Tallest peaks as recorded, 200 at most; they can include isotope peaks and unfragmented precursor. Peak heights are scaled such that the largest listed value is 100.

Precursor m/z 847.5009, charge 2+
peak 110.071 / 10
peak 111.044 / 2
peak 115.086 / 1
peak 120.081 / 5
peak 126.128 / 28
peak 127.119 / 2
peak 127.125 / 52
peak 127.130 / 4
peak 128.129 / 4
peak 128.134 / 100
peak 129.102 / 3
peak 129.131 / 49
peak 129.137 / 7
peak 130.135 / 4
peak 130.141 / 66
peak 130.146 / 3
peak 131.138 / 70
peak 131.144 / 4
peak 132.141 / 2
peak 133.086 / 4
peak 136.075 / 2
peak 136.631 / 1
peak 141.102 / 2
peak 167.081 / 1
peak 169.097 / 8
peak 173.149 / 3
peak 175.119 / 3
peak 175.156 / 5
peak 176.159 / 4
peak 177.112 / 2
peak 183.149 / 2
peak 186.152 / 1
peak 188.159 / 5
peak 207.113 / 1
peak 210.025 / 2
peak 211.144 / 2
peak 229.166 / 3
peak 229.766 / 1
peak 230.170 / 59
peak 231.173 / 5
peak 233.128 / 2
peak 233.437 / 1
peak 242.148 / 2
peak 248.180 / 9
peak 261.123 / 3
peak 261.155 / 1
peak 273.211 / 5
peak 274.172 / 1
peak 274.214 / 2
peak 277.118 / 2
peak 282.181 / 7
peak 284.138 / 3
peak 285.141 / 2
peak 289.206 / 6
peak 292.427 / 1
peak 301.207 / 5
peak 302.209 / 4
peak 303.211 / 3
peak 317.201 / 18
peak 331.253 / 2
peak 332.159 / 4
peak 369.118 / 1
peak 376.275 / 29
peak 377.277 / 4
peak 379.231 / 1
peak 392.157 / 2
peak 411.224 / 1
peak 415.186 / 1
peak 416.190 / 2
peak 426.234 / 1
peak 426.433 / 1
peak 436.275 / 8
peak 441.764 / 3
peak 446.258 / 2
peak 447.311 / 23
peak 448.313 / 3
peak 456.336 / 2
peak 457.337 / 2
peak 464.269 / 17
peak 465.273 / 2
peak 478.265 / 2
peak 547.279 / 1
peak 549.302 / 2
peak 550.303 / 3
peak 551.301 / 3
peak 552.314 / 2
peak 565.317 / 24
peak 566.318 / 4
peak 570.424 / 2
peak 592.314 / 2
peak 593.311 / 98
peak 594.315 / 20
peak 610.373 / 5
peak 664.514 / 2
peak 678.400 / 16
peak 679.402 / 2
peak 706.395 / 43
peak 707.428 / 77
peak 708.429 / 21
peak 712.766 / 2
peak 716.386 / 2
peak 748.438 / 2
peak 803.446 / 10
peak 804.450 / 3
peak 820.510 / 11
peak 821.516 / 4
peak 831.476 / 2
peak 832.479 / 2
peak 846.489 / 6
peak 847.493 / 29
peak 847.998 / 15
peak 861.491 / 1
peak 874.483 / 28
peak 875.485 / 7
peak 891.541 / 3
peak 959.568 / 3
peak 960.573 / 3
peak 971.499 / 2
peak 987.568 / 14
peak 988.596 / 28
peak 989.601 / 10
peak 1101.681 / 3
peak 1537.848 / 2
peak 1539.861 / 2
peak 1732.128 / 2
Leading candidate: (tmt)-SFELPALPYAK(tmt)
Confidence: confident
Mass error: +0.9 ppm
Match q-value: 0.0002
Precursor neutral mass: 1692.987 Da
Ions assigned:
376.275 y1
447.311 y2
610.373 y3
707.428 y4
820.510 y5
891.541 y6
988.596 y7
1101.681 y8
317.201 b1
464.269 b2
593.311 b3
706.395 b4
803.446 b5
874.483 b6
987.568 b7
446.258 b2-H2O
289.206 a1
436.275 a2
565.317 a3
678.400 a4
846.489 a6
959.568 a7
847.493 parent^2
141.102 internal-PA-CO
169.097 internal-PA
183.149 internal-LP-CO
211.144 internal-LP
233.128 internal-PY-CO
261.123 internal-PY
277.118 internal-FE
282.181 internal-LPA
332.159 internal-PYA
379.231 internal-PALP
411.224 internal-ELPA
120.081 imm(F)
136.075 imm(Y)
230.170 tag ion
126.128 tag reporter
127.119 tag reporter
127.125 tag reporter
127.130 tag reporter
128.129 tag reporter
128.134 tag reporter
129.131 tag reporter
129.137 tag reporter
130.135 tag reporter
130.141 tag reporter
130.146 tag reporter
131.138 tag reporter
131.144 tag reporter
132.141 tag reporter 13C
231.173 tag ion 13C
377.277 y1 13C
448.313 y2 13C
465.273 b2 13C
566.318 a3 13C
594.315 b3 13C
679.402 a4 13C
708.429 y4 13C
804.450 b5 13C
821.516 y5 13C
847.998 parent^2 13C
875.485 b6 13C
960.573 a7 13C
989.601 y7 13C

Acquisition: Protease for the digest: trypsin.